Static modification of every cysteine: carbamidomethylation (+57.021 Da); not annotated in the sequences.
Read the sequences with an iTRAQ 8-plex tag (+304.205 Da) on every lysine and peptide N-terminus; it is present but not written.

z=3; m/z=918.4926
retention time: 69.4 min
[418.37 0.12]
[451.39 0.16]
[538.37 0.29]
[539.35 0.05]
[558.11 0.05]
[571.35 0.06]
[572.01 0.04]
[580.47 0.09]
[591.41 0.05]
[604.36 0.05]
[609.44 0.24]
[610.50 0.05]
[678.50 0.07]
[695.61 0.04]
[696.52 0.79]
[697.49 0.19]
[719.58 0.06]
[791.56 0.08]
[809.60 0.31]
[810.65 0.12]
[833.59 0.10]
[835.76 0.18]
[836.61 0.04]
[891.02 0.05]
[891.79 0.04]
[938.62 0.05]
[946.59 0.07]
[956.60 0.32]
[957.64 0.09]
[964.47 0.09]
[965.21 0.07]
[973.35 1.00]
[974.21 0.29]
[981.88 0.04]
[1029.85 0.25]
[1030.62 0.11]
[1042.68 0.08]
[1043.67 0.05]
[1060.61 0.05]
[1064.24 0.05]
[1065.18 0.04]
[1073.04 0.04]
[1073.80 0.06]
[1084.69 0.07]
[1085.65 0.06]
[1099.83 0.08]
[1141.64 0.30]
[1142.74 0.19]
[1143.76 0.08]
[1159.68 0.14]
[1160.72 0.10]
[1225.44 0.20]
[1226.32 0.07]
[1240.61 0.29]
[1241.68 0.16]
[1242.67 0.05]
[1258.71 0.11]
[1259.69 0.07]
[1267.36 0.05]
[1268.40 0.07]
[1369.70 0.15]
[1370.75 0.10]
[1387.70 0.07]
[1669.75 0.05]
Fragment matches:
- 451.39: y1
- 538.37: y2
- 609.44: y3
- 696.52: y4
- 809.60: y5
- 956.60: y6
- 1084.69: y7
- 418.37: b1
- 604.36: b3
- 719.58: b4
- 833.59: b5
- 946.59: b6
- 1060.61: b7
- 1159.68: b8
- 580.47: b8^2
- 1258.71: b9
- 1387.70: b10
- 1669.75: b13
- 835.76: b13^2
- 973.35: b15^2
- 1029.85: b16^2
- 1073.04: b17^2
- 591.41: y3-H2O
- 678.50: y4-H2O
- 791.56: y5-H2O
- 938.62: y6-H2O
- 1042.68: b7-H2O
- 1141.64: b8-H2O
- 1369.70: b10-H2O
- 1064.24: b17-H2O^2
- 539.35: y2 iso1
- 610.50: y3 iso1
- 697.49: y4 iso1
- 810.65: y5 iso1
- 957.64: y6 iso1
- 1085.65: y7 iso1
- 1142.74: b8-H2O iso1
- 1160.72: b8 iso1
- 1259.69: b9 iso1
- 1370.75: b10-H2O iso1
ID: LGEDNINVVEGNE[Dehydrated]QFISASK
Assignment confidence: 45%
Alternatives: LGEDNINVVE[Dehydrated]GNEQFISASK [40%]; something unlisted [15%]
Too few site-determining ions to place the modification firmly.
Precursor neutral mass: 2752.456 Da

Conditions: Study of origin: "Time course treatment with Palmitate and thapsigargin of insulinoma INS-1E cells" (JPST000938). The sample was sourced from Rattus rattus. Sample details: material: INS-1E insulinoma cells; strain: INS-1E. The protease used was trypsin. The spectra come from LTQ Orbitrap Velos, and fragmentation was by CID. MS2 resolution: low (0.5 m/z tolerance).